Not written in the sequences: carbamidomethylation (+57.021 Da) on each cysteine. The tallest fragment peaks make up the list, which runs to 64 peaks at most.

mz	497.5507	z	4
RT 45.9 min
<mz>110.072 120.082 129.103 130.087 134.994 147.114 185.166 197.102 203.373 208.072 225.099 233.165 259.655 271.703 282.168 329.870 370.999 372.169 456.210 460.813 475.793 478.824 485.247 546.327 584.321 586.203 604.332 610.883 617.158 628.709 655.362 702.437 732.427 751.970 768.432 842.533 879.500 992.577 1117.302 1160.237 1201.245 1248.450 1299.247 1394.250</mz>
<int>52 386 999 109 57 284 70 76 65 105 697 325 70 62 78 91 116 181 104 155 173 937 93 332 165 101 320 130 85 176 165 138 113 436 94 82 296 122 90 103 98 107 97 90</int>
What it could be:
* SHFIVALKVLFKSQIEK, 99%
Modified residues: none | Chemical formula: C95H155N23O23 | Intensity explained: 61% | Measured neutral mass: 1986.174 Da | Order taken from the database: S13-E16
Annotated peaks:
Imm-H: 110.072
Imm-F: 120.082
y1-H2O: 129.103
y1-NH3: 130.087
y1: 147.114
a2: 197.102
b2: 225.099
b3: 372.169
y16++++: 475.793
b4: 485.247
y9++: 546.327
b5: 584.321
y5: 604.332
b6: 655.362
y12++: 702.437
y6: 732.427
y13++: 751.970
b7: 768.432
y7: 879.500
y8: 992.577

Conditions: organism=Homo sapiens. Protein cleavage by trypsin. Ions fragmented via HCD.